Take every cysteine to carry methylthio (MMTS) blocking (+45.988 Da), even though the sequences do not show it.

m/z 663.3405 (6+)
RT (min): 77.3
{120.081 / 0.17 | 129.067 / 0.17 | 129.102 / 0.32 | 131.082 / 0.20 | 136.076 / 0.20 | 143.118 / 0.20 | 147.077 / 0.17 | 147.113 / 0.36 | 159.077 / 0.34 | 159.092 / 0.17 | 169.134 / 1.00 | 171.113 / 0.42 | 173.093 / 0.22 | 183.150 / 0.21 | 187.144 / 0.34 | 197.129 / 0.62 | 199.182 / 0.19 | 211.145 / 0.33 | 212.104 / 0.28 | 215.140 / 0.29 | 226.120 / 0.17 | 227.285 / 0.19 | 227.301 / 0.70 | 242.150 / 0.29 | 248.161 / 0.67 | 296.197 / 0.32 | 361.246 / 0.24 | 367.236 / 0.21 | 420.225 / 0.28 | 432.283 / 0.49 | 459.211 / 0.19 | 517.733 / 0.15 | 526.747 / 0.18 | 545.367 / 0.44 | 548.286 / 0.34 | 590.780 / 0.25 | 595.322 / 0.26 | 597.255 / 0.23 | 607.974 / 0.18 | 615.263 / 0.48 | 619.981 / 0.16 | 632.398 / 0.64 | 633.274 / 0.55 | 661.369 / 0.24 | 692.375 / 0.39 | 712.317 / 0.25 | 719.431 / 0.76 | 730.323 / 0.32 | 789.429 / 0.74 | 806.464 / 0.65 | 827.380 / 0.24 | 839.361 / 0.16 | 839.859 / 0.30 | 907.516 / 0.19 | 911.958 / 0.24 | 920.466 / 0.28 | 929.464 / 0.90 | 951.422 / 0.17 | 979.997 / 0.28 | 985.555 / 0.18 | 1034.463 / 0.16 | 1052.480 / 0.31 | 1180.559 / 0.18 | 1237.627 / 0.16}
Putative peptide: LTDESSPPPQQIQPVVAASATPEGVHTN[Deamidated]GSATSSSLAITK
Probability: 80%
Alternatives: anything else (confidence 20%)
Measured neutral mass: 3973.999 Da
Fragment annotation:
{120.081 / 0.17 <none> | 129.067 / 0.17 <none> | 129.102 / 0.32 <y1-H2O> | 131.082 / 0.20 <AS-CO internal> | 136.076 / 0.20 <none> | 143.118 / 0.20 <VA-CO internal> | 147.077 / 0.17 <none> | 147.113 / 0.36 <y1> | 159.077 / 0.34 <AS internal> | 159.092 / 0.17 <none> | 169.134 / 1.00 <none> | 171.113 / 0.42 <VA internal> | 173.093 / 0.22 <AT internal> | 183.150 / 0.21 <none> | 187.144 / 0.34 <a2> | 197.129 / 0.62 <b2-H2O> | 199.182 / 0.19 <none> | 211.145 / 0.33 <none> | 212.104 / 0.28 <none> | 215.140 / 0.29 <b2> | 226.120 / 0.17 <PQ internal> | 227.285 / 0.19 <none> | 227.301 / 0.70 <none> | 242.150 / 0.29 <QI internal> | 248.161 / 0.67 <y2> | 296.197 / 0.32 <PVV internal> | 361.246 / 0.24 <y3> | 367.236 / 0.21 <PVVA internal> | 420.225 / 0.28 <PPPQ internal> | 432.283 / 0.49 <y4> | 459.211 / 0.19 <b4> | 517.733 / 0.15 <none> | 526.747 / 0.18 <none> | 545.367 / 0.44 <y5> | 548.286 / 0.34 <PPPQQ internal> | 590.780 / 0.25 <none> | 595.322 / 0.26 <PQQIQ internal> | 597.255 / 0.23 <none> | 607.974 / 0.18 <none> | 615.263 / 0.48 <b6-H2O> | 619.981 / 0.16 <y19+++> | 632.398 / 0.64 <y6> | 633.274 / 0.55 <b6> | 661.369 / 0.24 <PPPQQI internal> | 692.375 / 0.39 <PPQQIQ internal> | 712.317 / 0.25 <b7-H2O> | 719.431 / 0.76 <y7> | 730.323 / 0.32 <b7> | 789.429 / 0.74 <y8-NH3> | 806.464 / 0.65 <y8> | 827.380 / 0.24 <b8> | 839.361 / 0.16 <none> | 839.859 / 0.30 <none> | 907.516 / 0.19 <y9> | 911.958 / 0.24 <none> | 920.466 / 0.28 <y19-H2O++> | 929.464 / 0.90 <y19++> | 951.422 / 0.17 <none> | 979.997 / 0.28 <y20++> | 985.555 / 0.18 <none> | 1034.463 / 0.16 <none> | 1052.480 / 0.31 <none> | 1180.559 / 0.18 <b11> | 1237.627 / 0.16 <y13>}

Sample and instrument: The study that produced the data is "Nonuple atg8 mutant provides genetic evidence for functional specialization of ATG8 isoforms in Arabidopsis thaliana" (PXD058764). Source species: Arabidopsis thaliana. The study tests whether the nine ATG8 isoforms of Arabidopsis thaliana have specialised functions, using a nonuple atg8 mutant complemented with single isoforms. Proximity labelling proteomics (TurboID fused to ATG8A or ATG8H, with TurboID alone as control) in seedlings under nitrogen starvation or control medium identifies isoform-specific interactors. The sample: strain: Col-0; material: seedlings, 7-day-old; extract: streptavidin pull-down of biotinylated proteins, on-bead trypsin digest. Proteins were subjected to digestion with trypsin. How were the spectra acquired? On Orbitrap Exploris 480, using HCD.